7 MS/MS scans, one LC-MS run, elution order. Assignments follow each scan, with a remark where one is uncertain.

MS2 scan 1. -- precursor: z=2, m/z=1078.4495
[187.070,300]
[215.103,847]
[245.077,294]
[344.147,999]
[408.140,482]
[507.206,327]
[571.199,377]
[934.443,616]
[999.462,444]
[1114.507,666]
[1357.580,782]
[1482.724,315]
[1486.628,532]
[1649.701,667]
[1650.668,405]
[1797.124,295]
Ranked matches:
#1 VDEYYEDQDGDTYDSTIK 90%
Annotated peaks:
b_2 215.103
internal-DE 245.077
b_3 344.147
internal-DEY 408.140
b_4 507.206
y_9 999.462
y_10 1114.507
y_12 1357.580
y_13 1486.628
y_14 1649.701

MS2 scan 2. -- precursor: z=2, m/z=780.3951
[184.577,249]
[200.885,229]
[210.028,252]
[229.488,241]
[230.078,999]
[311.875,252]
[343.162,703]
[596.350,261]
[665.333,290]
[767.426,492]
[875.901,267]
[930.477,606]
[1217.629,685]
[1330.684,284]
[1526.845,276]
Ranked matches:
#1 NDLSSIYGNHVVNK 90%
Annotated peaks:
b_2 230.078
b_3 343.162
y_5 596.350
y_7 767.426
y_8 930.477
y_11 1217.629

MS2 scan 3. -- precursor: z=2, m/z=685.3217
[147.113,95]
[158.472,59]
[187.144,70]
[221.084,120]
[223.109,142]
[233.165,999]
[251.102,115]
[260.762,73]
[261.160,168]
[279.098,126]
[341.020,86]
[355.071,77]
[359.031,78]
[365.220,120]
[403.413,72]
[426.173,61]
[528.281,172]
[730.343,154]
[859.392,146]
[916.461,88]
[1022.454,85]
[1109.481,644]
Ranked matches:
#1 FISYESDYFAK 99%
Annotated peaks:
y_1 147.113
internal-SY-CO 223.109
a_2 233.165
internal-SY 251.102
b_2 261.160
internal-DY 279.098
y_3 365.220
y_4 528.281
y_6 730.343
y_7 859.392
y_8 1022.454
y_9 1109.481

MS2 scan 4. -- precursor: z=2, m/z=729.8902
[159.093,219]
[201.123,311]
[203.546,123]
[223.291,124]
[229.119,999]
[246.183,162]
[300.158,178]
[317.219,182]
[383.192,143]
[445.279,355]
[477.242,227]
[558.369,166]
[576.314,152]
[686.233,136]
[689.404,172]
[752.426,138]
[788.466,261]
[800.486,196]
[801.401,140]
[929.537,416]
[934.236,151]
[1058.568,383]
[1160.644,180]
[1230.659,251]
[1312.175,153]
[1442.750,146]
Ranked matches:
#1 LDATEEELIQAVK 99%
Annotated peaks:
a_2 201.123
b_2 229.119
y_2 246.183
b_3 300.158
y_3 317.219
b_4-H2O 383.192
y_4 445.279
y_5 558.369
y_7 800.486
y_8 929.537
y_9 1058.568
y_11 1230.659

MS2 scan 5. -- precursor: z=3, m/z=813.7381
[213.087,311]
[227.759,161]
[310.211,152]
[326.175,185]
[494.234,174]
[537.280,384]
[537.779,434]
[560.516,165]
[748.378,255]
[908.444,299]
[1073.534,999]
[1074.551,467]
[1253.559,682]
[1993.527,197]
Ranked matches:
#1 ENLHLTAEETDIPDLSNLESAK 60%
#2 another sequence or form 40%
Annotated peaks:
internal-PD 213.087
b_4 494.234
y_10^2+ 537.280
y_10^2+ iso1 537.779
y_7 748.378
b_8 908.444
y_10 1073.534
b_11 1253.559

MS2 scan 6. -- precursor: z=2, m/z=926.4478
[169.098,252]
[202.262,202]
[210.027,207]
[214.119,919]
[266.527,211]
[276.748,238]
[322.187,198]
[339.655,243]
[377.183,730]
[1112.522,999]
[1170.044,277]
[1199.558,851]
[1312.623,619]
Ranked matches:
#1 VNYYISPFYDENSIK 90%
Annotated peaks:
b_2 214.119
b_3 377.183
y_9 1112.522
y_10 1199.558
y_11 1312.623

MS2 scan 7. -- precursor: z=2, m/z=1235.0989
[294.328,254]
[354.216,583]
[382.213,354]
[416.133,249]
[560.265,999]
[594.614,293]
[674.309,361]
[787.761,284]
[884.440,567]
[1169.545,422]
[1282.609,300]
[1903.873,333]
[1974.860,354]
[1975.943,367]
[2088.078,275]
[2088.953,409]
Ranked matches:
#1 GPNILADDYLDINGNPINPQC(cam)R 90%
Annotated peaks:
a_4 354.216
b_4 382.213
y_4 560.265
y_5 674.309
y_7 884.440
y_10 1169.545
y_11 1282.609
y_16 1903.873
y_17 1974.860

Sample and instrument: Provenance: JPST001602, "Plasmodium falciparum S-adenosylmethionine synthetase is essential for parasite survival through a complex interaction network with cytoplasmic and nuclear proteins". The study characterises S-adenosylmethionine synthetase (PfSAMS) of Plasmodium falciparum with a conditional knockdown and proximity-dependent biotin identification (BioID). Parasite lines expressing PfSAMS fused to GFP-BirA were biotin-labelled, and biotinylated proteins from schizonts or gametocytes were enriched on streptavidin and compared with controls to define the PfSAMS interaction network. Sample details: organism: Plasmodium falciparum; strain: NF54; extract: streptavidin pull-down of biotinylated proteins; method: nanoLC-MS/MS Orbitrap Exploris 480 DDA positive mode. Cleaved with trypsin. The method of fragmentation was HCD.